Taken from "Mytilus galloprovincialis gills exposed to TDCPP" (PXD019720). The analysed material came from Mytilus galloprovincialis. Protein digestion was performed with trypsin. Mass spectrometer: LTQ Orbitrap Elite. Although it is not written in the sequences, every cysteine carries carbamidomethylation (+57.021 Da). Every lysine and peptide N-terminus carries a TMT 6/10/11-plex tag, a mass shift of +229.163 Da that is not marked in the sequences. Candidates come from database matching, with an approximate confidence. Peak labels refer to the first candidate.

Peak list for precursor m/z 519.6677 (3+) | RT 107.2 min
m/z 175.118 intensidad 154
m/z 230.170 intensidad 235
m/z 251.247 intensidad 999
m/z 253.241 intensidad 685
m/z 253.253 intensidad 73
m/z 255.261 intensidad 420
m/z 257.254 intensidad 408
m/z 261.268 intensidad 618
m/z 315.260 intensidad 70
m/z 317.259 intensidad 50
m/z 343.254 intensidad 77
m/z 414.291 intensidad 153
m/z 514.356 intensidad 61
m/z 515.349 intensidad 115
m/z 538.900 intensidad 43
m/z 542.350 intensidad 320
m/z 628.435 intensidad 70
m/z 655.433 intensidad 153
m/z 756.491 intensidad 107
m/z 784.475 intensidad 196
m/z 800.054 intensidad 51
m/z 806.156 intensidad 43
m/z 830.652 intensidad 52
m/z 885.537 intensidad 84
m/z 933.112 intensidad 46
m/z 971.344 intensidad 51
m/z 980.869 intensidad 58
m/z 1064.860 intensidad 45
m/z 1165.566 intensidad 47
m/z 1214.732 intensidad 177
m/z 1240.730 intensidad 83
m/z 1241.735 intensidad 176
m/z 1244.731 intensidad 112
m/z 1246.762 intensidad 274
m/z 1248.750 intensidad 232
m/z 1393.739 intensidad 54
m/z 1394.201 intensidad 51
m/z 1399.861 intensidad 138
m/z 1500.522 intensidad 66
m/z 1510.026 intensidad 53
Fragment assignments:
175.118  y1 +R
1214.732  y8
343.254  b1 +L
414.291  b2 +A
542.350  b3 +Q
655.433  b4 +L
784.475  b5 +E
515.349  y2-NH3
628.435  y3-NH3
756.491  y4-NH3
885.537  y5-NH3
315.260  a1
514.356  a3
230.170  intact tag
What it could be:
#1 LAQLEQIKR: firm
Calculated mass: 1555.9816 Da
Share of listed intensity explained: 29%
Bonds covered: 6 of 8
From protein: Cilia- and flagella-associated protein 45 (MGAL_10B036346, A0A8B6EZW6)
Protein positions: 135-143
Precursor neutral mass: 1555.981 Da
Residues whose order the peaks leave open: Q6-K8